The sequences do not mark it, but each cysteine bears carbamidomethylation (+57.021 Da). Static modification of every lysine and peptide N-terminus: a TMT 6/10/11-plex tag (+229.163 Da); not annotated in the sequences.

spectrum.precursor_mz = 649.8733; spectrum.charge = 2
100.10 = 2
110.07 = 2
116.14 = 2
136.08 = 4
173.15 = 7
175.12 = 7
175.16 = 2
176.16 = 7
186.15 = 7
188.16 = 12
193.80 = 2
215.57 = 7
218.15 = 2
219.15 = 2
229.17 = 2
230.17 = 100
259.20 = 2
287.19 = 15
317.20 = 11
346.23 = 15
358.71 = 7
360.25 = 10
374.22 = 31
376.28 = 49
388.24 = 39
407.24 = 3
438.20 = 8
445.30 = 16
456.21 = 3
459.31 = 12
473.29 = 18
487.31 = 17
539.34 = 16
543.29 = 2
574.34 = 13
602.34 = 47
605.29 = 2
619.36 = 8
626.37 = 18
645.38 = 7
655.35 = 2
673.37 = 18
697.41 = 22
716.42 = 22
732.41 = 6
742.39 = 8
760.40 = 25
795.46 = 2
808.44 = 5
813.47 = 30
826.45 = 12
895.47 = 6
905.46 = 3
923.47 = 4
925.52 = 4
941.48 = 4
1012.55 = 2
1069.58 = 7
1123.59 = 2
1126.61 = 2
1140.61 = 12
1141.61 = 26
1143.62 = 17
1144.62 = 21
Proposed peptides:
#1 DGSLASYK (prob. 85%)
#2 GDSLASYK (prob. 5%)
The peaks leave doubt about the order of one residue pair.
Matched intensity: 49%
Backbone bonds with an ion: 4 of 7
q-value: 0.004
Source protein: Dynein axonemal heavy chain 2 (Dnah2, P0C6F1)
Precursor neutral mass: 1297.732 Da
Fragment ions for the first candidate:
100.10 = 2 "unknown"
110.07 = 2 "unknown"
116.14 = 2 "unknown"
136.08 = 4 "immonium Y"
173.15 = 7 "unknown"
175.12 = 7 "unknown"
175.16 = 2 "unknown"
176.16 = 7 "unknown"
186.15 = 7 "unknown"
188.16 = 12 "unknown"
193.80 = 2 "unknown"
215.57 = 7 "unknown"
218.15 = 2 "unknown"
219.15 = 2 "unknown"
229.17 = 2 "unknown"
230.17 = 100 "tag ion"
259.20 = 2 "unknown"
287.19 = 15 "unknown"
317.20 = 11 "a(1)"
346.23 = 15 "unknown"
358.71 = 7 "unknown"
360.25 = 10 "unknown"
374.22 = 31 "a(2)"
376.28 = 49 "y(1)"
388.24 = 39 "unknown"
407.24 = 3 "unknown"
438.20 = 8 "unknown"
445.30 = 16 "unknown"
456.21 = 3 "unknown"
459.31 = 12 "unknown"
473.29 = 18 "unknown"
487.31 = 17 "unknown"
539.34 = 16 "y(2)"
543.29 = 2 "unknown"
574.34 = 13 "a(4)"
602.34 = 47 "b(4)"
605.29 = 2 "unknown"
619.36 = 8 "unknown"
626.37 = 18 "y(3)"
645.38 = 7 "a(5)"
655.35 = 2 "unknown"
673.37 = 18 "b(5)"
697.41 = 22 "y(4)"
716.42 = 22 "unknown"
732.41 = 6 "a(6)"
742.39 = 8 "b(6)-H2O"
760.40 = 25 "b(6)"
795.46 = 2 "unknown"
808.44 = 5 "unknown"
813.47 = 30 "unknown"
826.45 = 12 "unknown"
895.47 = 6 "a(7)"
905.46 = 3 "b(7)-H2O"
923.47 = 4 "b(7)"
925.52 = 4 "unknown"
941.48 = 4 "unknown"
1012.55 = 2 "unknown"
1069.58 = 7 "unknown"
1123.59 = 2 "unknown"
1126.61 = 2 "unknown"
1140.61 = 12 "unknown"
1141.61 = 26 "unknown"
1143.62 = 17 "unknown"
1144.62 = 21 "unknown"

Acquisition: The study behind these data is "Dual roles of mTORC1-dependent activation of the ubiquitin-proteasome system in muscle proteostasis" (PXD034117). The sample was taken from Mus musculus. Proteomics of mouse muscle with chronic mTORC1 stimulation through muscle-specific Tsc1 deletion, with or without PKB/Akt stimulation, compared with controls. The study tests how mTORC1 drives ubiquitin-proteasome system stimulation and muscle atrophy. Proteins were proteolysed with trypsin. Which instrument? Q Exactive HF.